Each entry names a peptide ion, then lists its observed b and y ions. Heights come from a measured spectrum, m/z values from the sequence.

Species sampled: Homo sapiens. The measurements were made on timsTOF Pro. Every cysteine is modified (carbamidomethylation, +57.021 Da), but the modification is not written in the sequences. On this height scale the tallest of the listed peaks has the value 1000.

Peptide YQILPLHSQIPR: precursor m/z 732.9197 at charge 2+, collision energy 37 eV
292.129  182 "b2+"
405.213  1000 "b3+"
513.314  441 "y4+"
518.297  231 "b4+"
600.346  245 "y5+"
737.405  524 "y6+"
850.489  115 "y7+"
865.493  280 "b7+"
947.542  934 "y8+"
952.525  280 "b8+"
1060.626  213 "y9+"
1173.710  115 "y10+"

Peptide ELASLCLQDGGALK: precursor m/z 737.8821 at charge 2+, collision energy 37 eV
243.134  1000 "b2+"
445.277  553 "y5+"
560.304  434 "y6+"
688.362  358 "y7+"
801.446  585 "y8+"
961.477  566 "y9+"
1074.561  277 "y10+"
1144.530  572 "b11+"
1161.593  409 "y11+"
1232.630  490 "y12+"

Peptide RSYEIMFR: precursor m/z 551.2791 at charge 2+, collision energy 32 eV
322.187  493 "y2+"
407.204  487 "b3+"
536.246  1000 "b4+"
566.312  540 "y4+"
649.330  747 "b5+"
695.354  493 "y5+"
780.371  460 "b6+"
858.418  473 "y6+"
927.439  393 "b7+"
945.450  600 "y7+"

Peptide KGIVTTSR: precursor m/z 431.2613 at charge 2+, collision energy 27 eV
299.208  529 "b3+"
363.199  270 "y3+"
398.276  402 "b4+"
464.246  480 "y4+"
563.315  515 "y5+"
676.399  931 "y6+"
733.420  1000 "y7+"

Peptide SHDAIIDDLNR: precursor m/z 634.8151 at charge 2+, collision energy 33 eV
340.125  667 "b3+"
402.246  693 "y3+"
411.162  1000 "b4+"
517.273  327 "y4+"
524.246  595 "b5+"
632.300  490 "y5+"
745.384  595 "y6+"
752.357  431 "b7+"
858.468  575 "y7+"
867.384  288 "b8+"
929.505  739 "y8+"
1044.532  902 "y9+"

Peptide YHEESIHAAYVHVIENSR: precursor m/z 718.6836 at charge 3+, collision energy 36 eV
301.130  512 "b2+"
430.172  482 "b3+"
477.262  1000 "y8++"
505.237  584 "y4+"
519.736  657 "b9++"
601.267  916 "b10++"
618.321  548 "y5+"
717.389  524 "y6+"
719.331  668 "b12++"
798.418  392 "y14++"
854.448  223 "y7+"
862.939  614 "y15++"
896.390  500 "b7+"
927.461  879 "y16++"
953.516  392 "y8+"
1038.464  277 "b9+"
1116.580  120 "y9+"
1187.617  331 "y10+"

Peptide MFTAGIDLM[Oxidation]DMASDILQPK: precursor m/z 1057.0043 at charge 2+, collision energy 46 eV
244.166  682 "y2+"
372.224  904 "y3+"
380.164  388 "b3+"
485.308  618 "y4+"
508.222  287 "b5+"
598.392  134 "y5+"
621.307  465 "b6+"
736.333  1000 "b7+"
800.451  586 "y7+"
849.417  701 "b8+"
871.488  280 "y8+"
1002.529  656 "y9+"
1117.556  427 "y10+"
1264.591  682 "y11+"

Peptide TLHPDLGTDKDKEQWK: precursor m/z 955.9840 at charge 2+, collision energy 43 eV
564.278  1000 "b5+"
718.388  673 "y5+"
1076.537  738 "y8+"
1234.606  327 "y10+"
1578.776  122 "b14+"

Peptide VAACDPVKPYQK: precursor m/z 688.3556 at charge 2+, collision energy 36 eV
275.171  800 "y2+"
402.181  642 "b4+"
517.208  579 "b5+"
535.287  1000 "y4+"
614.260  497 "b6+"
663.382  697 "y5+"
713.329  476 "b7+"
762.451  800 "y6+"
859.504  662 "y7+"
974.531  634 "y8+"
1134.561  614 "y9+"
1205.598  393 "y10+"
1229.598  572 "b11+"
1276.635  441 "y11+"

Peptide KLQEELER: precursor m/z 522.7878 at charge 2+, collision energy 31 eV
304.162  470 "y2+"
370.245  346 "b3+"
417.246  431 "y3+"
546.288  535 "y4+"
675.331  782 "y5+"
803.389  1000 "y6+"
916.473  609 "y7+"

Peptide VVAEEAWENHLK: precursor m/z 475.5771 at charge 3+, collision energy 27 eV
397.256  585 "y3+"
449.233  810 "y7++"
511.299  599 "y4+"
640.341  1000 "y5+"
826.421  585 "y6+"
897.458  401 "y7+"
1026.500  449 "y8+"

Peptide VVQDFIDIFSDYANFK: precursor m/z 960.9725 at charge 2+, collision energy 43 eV
327.203  439 "b3+"
408.224  271 "y3+"
442.230  478 "b4+"
479.261  1000 "y4+"
589.298  510 "b5+"
642.325  432 "y5+"
702.382  852 "b6+"
757.352  65 "y6+"
817.409  361 "b7+"
844.384  458 "y7+"
930.493  290 "b8+"
991.452  639 "y8+"
1104.536  497 "y9+"
1164.594  1000 "b10+"
1219.563  503 "y10+"
1332.647  123 "y11+"
1594.742  439 "y13+"

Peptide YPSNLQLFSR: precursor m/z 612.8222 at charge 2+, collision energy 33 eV
409.219  952 "y3+"
522.303  638 "y4+"
650.362  609 "y5+"
703.341  886 "b6+"
763.446  333 "y6+"
877.489  200 "y7+"
963.493  810 "b8+"
964.521  1000 "y8+"
1061.574  752 "y9+"

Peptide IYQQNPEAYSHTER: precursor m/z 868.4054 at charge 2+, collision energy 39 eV
629.300  1000 "y5+"
792.363  843 "y6+"
873.410  819 "b7+"
1089.496  916 "y9+"
1203.539  940 "y10+"